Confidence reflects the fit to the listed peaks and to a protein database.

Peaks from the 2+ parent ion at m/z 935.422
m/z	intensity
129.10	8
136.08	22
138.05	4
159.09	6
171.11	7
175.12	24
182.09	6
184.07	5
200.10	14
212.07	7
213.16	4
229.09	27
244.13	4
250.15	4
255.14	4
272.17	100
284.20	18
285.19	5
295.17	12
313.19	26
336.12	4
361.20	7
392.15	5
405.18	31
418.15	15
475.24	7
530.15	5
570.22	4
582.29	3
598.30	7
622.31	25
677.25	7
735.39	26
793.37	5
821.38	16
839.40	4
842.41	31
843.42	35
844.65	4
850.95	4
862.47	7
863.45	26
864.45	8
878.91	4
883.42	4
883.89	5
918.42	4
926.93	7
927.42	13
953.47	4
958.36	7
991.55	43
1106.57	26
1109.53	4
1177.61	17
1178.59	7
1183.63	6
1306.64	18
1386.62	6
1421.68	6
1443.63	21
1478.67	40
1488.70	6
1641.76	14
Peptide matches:
#1 NNYGDEADKQLFNWR (highly likely)
Modifications: none
Formula: C82H116N24O27
Calculated monoisotopic mass: 1868.8442 Da
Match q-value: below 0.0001
Order taken from the database: none
Peak assignments: 136.08 -> imm(Y) | 159.09 -> imm(W) | 175.12 -> y1 | 212.07 -> b2-NH3 | 229.09 -> b2 | 244.13 -> internal DK | 336.12 -> internal YGD | 361.20 -> y2 | 392.15 -> b3 | 475.24 -> y3 | 622.31 -> y4 | 735.39 -> y5 | 821.38 -> y13++ | 863.45 -> y6 | 991.55 -> y7 | 1106.57 -> y8 | 1177.61 -> y9 | 1306.64 -> y10 | 1421.68 -> y11 | 1641.76 -> y13

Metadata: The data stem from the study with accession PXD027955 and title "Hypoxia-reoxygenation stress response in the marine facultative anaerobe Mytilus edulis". The sample material stems from Mytilus edulis. Sample details: material: digestive gland mitochondria; extract: phosphoprotein enrichment; treatment: hypoxia-reoxygenation (10 min anoxia, 15 min reoxygenation). Proteins were subjected to digestion with trypsin. The instrument in this experiment was Q Exactive.